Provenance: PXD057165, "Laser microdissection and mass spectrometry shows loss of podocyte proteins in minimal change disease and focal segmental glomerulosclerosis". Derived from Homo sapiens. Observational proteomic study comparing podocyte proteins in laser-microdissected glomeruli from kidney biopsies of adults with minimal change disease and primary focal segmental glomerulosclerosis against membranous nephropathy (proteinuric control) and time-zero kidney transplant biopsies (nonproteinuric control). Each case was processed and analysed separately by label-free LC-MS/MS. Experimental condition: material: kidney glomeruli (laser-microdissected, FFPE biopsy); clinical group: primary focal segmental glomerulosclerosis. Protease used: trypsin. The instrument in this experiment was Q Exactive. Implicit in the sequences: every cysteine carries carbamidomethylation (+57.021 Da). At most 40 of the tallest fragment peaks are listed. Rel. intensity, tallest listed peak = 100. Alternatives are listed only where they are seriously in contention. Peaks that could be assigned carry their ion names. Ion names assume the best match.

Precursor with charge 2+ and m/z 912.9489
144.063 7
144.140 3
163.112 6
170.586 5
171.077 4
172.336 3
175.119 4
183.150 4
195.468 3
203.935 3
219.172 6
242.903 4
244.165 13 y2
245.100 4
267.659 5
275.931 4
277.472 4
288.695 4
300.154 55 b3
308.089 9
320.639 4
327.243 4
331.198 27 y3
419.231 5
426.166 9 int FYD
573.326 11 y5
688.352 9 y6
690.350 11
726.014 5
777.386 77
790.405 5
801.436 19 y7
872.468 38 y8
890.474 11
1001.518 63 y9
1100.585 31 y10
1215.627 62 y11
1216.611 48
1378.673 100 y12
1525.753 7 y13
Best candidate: ADLFYDVEALDLESPK
Probability correct: 0.99
Error: +0.2 ppm
Share of listed intensity explained: 64%
Cleavages seen: 11 of 15
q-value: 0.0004
Source protein: Histidine-rich glycoprotein (HRG, P04196)
Observed mass: 1823.883 Da
Order not shown by the fragments: A1-L3, L12-E13, P15-K16